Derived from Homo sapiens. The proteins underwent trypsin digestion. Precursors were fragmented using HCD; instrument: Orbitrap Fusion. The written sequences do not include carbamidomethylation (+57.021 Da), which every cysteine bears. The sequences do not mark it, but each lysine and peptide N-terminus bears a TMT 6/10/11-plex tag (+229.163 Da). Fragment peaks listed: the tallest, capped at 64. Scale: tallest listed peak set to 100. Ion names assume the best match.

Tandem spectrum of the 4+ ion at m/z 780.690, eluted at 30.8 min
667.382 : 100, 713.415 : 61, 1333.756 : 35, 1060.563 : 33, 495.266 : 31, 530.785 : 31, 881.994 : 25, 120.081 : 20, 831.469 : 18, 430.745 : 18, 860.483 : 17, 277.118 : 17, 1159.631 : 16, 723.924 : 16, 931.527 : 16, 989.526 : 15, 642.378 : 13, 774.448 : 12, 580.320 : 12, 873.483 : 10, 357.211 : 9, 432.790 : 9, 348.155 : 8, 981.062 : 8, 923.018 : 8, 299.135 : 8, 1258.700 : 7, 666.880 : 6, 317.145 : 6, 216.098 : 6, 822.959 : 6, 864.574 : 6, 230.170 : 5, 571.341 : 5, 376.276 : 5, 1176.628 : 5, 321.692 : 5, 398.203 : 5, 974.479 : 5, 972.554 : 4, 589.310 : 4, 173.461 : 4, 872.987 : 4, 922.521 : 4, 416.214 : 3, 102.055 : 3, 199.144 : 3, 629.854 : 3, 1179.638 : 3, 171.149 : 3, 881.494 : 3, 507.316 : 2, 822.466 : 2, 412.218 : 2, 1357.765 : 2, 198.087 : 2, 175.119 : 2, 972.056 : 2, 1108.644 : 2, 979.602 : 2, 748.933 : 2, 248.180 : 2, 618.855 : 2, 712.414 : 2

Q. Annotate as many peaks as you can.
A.
m/z 376.28: y_1
m/z 507.32: y_2
m/z 864.57: y_3
m/z 432.79: y_3(2+)
m/z 979.60: y_4
m/z 1108.64: y_5
m/z 618.86: y_6(2+)
m/z 1333.76: y_7
m/z 667.38: y_7(2+)
m/z 723.92: y_8(2+)
m/z 774.45: y_9(2+)
m/z 831.47: y_10(2+)
m/z 881.99: y_11(2+)
m/z 931.53: y_12(2+)
m/z 981.06: y_13(2+)
m/z 571.34: b_3
m/z 642.38: b_4
m/z 713.42: b_5
m/z 860.48: b_6
m/z 989.53: b_7
m/z 1060.56: b_8
m/z 1159.63: b_9
m/z 1258.70: b_10
m/z 1357.77: b_11
m/z 822.47: y_10-18(2+)
m/z 822.96: y_10-17(2+)
m/z 872.99: y_11-18(2+)
m/z 873.48: y_11-17(2+)
m/z 922.52: y_12-18(2+)
m/z 923.02: y_12-17(2+)
m/z 972.06: y_13-18(2+)
m/z 972.55: y_13-17(2+)
m/z 171.15: int(VV-28)
m/z 198.09: int(TN-18)
m/z 199.14: int(VV)
m/z 216.10: int(TN)
m/z 277.12: int(FE)
m/z 299.14: int(TNT-18)
m/z 317.15: int(TNT)
m/z 348.16: int(AFE)
m/z 416.21: int(VTNT)
m/z 102.06: Imm-E
m/z 120.08: Imm-F
m/z 230.17: cleaved tag

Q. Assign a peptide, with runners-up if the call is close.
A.
1. INNAAFEAVVVTNTIPQEDKMK: 99%

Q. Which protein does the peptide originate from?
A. Ribose-phosphate pyrophosphokinase 2 (PRPS2, P11908), residues 261 to 282.

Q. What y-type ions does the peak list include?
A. y1, y2, y3, y4, y5, y6, y7, y8, y9, y10, y11, y12 and y13.

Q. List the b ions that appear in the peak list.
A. b3, b4, b5, b6, b7, b8, b9, b10 and b11.

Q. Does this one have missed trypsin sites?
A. 1, C-terminal to K20.